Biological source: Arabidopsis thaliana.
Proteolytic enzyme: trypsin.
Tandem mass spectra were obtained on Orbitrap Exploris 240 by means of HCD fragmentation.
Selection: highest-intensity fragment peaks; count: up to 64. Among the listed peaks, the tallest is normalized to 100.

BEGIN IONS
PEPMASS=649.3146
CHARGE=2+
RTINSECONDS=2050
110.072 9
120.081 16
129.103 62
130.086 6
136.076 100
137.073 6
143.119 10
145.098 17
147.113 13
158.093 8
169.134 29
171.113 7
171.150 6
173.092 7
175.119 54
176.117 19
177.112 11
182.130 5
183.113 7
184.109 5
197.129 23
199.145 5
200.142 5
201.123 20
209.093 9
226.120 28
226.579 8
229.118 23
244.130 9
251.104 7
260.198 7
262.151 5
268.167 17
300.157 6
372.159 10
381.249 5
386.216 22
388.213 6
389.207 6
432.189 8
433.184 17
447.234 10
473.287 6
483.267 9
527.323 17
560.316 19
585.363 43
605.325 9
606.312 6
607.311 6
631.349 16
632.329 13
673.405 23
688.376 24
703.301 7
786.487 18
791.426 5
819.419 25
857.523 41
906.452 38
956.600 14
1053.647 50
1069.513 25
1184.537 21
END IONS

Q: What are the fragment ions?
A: Y immonium at 136.076 | y1-NH3 at 158.093 | y1 at 175.119 | a2 at 201.123 | b2 at 229.118 | y2 at 262.151 | y4 at 447.234 | y5 at 560.316 | y6 at 688.376 | y7 at 819.419 | y8 at 906.452 | y9 at 1069.513 | y10 at 1184.537

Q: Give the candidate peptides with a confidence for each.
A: IDYSMQLNASR
How sure: 99%

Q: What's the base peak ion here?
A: m/z: 136.076 | Ion: Y immonium | Description: the immonium ion of tyrosine